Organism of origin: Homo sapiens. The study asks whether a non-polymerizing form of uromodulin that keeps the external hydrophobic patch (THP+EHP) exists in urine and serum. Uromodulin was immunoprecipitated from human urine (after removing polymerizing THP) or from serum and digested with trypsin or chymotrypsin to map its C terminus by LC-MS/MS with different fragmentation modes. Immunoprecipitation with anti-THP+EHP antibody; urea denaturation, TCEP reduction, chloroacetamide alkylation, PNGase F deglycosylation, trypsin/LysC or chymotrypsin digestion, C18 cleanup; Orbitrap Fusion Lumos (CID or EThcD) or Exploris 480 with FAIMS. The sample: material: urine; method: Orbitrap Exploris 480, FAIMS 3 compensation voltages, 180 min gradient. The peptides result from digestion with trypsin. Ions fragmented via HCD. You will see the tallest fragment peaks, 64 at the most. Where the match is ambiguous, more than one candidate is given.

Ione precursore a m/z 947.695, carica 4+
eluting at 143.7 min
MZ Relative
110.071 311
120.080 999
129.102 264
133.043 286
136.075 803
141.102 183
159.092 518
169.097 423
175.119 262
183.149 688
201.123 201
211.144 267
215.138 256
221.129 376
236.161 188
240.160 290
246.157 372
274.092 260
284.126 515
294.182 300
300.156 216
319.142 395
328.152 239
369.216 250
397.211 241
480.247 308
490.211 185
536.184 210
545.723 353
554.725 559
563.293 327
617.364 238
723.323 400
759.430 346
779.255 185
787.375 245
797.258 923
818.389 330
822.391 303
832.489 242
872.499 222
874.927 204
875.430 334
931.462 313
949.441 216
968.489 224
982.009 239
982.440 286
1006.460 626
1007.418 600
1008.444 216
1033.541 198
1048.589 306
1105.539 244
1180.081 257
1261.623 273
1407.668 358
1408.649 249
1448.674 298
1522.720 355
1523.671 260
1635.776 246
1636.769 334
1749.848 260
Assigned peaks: 949.441: y8 | 1006.460: y9 +G | 1105.539: y10 +V | 1407.668: y14 | 1635.776: y16 +LD | 818.389: y16++ | 874.927: y17++ +L | 931.462: y18++ +I | 982.009: y19++ +T | 1180.081: y23++ | 536.184: b4 | 797.258: b6 +TC[+57.0215] | 129.102: y1-H2O | 779.255: b6-H2O | 133.043: a1 | 284.126: int(PAD) | 300.156: int(ADI) | 397.211: int(PADI) | 110.071: H immonium | 120.080: F immonium | 136.075: Y immonium | 875.430: y17++ M+1 | 1636.769: y16 M+1
Leading candidate: C[+57.0215]PDYTC[+57.0215]PITFSSPADITILLDGSASVGSHNFDTTK 90%
Modifications: carbamidomethylation on C1 and carbamidomethylation on C6 | Formula: C164H251N41O58S2 | Matched intensity: 40% | Bond coverage: 11 of 34 | Precursor neutral mass: 3786.751 Da | Order taken from the database: C1-Y4, T5-C6, P7-S12, P13-I16, L20-D21, G22-S25, S28-K35